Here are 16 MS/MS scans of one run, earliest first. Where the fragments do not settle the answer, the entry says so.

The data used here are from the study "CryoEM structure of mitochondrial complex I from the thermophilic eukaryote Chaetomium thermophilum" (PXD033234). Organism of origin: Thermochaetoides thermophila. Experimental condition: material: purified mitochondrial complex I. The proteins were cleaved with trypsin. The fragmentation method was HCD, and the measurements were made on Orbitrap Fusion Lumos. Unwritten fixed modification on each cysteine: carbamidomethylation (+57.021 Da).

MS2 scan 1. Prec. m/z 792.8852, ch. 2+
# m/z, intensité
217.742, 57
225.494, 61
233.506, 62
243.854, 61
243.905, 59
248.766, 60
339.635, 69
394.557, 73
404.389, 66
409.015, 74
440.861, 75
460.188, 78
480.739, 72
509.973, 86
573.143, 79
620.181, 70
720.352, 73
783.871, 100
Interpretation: unknown

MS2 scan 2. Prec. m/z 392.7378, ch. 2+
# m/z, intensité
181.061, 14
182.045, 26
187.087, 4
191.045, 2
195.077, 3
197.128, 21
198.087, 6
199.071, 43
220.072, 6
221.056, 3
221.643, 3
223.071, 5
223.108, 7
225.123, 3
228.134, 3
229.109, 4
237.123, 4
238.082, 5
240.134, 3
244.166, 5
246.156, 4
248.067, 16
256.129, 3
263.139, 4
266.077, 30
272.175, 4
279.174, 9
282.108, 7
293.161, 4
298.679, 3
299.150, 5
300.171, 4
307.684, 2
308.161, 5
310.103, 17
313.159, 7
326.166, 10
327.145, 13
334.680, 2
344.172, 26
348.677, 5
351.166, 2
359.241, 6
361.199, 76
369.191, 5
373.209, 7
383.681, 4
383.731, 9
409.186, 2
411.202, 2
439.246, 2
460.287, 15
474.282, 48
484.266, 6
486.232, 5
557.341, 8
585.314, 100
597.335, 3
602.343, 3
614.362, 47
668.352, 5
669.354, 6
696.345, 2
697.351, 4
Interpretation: GIGPTLAR
Probability: 80%
Competing matches: none of these - 20%
Ions assigned:
221.643  y4-H2O++
228.134  b3
246.156  y2
279.174  y5++
298.679  y6-H2O++
307.684  y6++
359.241  y3
383.731  parent-H2O++
460.287  y4
557.341  y5
597.335  y6-NH3
614.362  y6

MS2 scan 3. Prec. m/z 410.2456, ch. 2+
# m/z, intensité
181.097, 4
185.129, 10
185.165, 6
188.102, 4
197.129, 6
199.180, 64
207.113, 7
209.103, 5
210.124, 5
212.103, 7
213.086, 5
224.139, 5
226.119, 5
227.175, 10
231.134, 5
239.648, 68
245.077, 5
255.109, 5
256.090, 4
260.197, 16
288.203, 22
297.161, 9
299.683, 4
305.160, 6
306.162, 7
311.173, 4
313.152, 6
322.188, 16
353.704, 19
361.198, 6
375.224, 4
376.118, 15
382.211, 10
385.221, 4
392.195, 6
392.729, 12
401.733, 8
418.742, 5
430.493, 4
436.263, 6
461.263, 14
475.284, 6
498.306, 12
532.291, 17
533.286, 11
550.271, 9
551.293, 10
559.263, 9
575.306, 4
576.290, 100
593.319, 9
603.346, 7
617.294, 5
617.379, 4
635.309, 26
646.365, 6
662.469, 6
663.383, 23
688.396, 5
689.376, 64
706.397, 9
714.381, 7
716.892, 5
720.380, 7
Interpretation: none found

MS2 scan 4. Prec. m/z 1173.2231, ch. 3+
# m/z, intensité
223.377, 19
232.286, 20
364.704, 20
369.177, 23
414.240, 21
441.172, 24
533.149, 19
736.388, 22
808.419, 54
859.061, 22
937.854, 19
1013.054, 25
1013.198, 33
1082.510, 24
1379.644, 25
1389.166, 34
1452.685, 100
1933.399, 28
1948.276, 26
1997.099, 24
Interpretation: GELSLENPGGQPEKQSQNTAPTESTEPQFSTTK
Probability: 60%
Competing matches: none of these - 40%
Ions assigned:
369.177  b4-H2O
808.419  y7
1082.510  b11
1379.644  y26-NH3++
1452.685  y13

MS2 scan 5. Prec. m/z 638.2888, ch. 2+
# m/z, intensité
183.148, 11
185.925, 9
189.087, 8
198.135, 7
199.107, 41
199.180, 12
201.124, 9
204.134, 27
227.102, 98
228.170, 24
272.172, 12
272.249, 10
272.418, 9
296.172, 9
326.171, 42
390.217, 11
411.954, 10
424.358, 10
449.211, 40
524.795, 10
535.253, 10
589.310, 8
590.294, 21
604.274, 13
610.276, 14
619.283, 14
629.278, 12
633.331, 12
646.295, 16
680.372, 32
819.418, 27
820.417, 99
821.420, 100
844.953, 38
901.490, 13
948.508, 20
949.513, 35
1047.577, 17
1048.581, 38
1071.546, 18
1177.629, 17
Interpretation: no reliable match

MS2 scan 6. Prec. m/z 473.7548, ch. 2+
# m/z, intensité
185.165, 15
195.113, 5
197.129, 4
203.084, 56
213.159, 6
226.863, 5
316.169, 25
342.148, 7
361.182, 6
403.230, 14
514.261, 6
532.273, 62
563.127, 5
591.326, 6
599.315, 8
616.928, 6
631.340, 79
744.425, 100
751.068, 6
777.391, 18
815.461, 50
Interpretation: MAAQLTPSK
Probability: 50%
Competing matches: none of these - 50%
Ions assigned:
203.084  b2
744.425  y7
815.461  y8

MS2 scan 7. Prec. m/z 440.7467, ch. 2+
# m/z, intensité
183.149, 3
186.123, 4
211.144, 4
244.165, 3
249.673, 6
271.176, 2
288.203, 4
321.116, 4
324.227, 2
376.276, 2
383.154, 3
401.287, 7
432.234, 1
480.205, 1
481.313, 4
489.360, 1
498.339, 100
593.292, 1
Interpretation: no confident match

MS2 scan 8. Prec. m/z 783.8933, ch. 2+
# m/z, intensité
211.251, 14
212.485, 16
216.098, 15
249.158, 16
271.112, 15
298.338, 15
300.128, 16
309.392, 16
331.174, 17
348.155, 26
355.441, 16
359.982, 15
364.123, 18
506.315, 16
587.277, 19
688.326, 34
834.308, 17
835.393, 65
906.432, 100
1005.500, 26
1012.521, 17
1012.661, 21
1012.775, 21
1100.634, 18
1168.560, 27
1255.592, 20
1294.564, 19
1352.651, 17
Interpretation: no peptide assigned

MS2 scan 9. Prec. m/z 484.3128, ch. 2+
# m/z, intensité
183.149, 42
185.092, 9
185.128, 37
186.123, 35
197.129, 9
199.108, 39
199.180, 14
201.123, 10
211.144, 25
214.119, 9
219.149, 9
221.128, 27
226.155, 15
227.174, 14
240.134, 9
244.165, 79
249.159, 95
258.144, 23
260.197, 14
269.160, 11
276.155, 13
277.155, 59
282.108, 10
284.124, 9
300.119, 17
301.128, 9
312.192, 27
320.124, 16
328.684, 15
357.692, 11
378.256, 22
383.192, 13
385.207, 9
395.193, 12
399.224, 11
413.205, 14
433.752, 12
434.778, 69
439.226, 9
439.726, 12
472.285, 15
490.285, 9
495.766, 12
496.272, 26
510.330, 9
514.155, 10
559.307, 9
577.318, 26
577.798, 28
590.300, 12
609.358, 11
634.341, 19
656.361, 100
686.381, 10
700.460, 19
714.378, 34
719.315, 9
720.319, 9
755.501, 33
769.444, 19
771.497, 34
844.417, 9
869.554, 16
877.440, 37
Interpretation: VPADVIILK
Probability: 85%
Competing matches: none of these - 15%
Ions assigned:
197.129  b2
260.197  y2
383.192  b4
434.778  y8++
700.460  y6
771.497  y7

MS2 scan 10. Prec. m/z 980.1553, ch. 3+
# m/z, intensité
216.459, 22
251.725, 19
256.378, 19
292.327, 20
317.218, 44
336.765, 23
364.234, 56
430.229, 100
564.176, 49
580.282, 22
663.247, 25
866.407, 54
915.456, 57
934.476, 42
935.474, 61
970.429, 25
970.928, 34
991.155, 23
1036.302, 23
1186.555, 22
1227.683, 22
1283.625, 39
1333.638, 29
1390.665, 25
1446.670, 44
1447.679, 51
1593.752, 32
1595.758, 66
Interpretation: unknown

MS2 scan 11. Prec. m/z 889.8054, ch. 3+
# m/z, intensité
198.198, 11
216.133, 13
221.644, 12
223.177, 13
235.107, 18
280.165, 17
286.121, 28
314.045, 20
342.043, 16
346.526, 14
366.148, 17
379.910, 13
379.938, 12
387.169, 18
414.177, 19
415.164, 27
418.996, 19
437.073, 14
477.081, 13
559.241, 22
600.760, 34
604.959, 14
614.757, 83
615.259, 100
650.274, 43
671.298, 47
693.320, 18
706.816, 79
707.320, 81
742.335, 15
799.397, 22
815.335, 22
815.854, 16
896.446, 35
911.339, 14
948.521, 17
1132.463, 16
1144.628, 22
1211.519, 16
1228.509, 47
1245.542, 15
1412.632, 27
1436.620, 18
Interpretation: none found

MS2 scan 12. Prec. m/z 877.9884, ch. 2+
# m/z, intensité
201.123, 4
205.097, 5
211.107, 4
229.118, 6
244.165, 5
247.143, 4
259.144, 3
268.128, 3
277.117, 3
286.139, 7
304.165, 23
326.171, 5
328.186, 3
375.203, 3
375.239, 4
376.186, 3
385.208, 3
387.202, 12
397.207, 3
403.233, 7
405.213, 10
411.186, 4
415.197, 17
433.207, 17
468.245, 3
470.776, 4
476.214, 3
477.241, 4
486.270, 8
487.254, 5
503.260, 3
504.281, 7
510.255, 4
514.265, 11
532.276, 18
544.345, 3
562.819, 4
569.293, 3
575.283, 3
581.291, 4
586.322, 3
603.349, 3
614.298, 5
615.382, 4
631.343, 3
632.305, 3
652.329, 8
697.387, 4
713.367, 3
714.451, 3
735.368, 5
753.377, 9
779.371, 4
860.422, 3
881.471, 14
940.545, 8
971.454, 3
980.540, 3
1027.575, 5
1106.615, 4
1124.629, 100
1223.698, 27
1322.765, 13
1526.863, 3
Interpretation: none found

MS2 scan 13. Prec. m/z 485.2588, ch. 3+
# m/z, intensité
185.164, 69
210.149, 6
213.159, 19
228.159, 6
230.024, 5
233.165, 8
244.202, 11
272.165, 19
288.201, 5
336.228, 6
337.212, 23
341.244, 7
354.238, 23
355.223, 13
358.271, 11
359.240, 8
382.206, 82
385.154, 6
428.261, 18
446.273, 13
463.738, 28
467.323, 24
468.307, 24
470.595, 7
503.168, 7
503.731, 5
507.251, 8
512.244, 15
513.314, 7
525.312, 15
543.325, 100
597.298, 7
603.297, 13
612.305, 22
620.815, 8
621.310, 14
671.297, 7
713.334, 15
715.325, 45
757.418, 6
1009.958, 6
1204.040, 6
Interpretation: unidentified

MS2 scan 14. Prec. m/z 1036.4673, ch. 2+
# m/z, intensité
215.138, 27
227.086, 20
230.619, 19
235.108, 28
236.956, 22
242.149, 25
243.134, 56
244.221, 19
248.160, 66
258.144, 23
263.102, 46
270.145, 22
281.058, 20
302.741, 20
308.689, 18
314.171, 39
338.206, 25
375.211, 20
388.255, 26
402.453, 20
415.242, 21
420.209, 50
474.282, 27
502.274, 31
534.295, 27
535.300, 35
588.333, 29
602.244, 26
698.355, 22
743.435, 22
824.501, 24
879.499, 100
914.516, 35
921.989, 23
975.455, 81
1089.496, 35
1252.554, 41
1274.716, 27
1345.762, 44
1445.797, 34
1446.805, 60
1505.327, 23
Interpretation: DFIEDSLYNPNYGYFSK
Probability: 85%
Competing matches: none of these - 15%
Ions assigned:
235.108  a2
263.102  b2
602.244  b5-H2O
975.455  y8
1089.496  y9
1252.554  y10

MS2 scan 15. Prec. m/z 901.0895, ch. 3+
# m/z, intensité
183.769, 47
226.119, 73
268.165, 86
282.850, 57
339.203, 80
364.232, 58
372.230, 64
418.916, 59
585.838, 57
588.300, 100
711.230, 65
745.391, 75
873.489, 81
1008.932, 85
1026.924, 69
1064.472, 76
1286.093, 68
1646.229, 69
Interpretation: no peptide assigned

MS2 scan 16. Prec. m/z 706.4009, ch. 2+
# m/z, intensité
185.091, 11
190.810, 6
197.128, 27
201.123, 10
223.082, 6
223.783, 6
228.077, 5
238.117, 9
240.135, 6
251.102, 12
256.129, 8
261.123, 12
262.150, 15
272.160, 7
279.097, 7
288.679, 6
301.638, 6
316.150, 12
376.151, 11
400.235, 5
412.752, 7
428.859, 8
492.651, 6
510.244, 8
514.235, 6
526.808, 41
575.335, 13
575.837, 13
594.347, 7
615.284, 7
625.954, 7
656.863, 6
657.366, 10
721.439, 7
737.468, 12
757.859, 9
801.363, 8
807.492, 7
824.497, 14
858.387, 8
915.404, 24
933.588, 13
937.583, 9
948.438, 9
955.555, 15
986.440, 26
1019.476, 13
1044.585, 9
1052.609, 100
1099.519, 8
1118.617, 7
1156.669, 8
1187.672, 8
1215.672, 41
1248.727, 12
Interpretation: no reliable match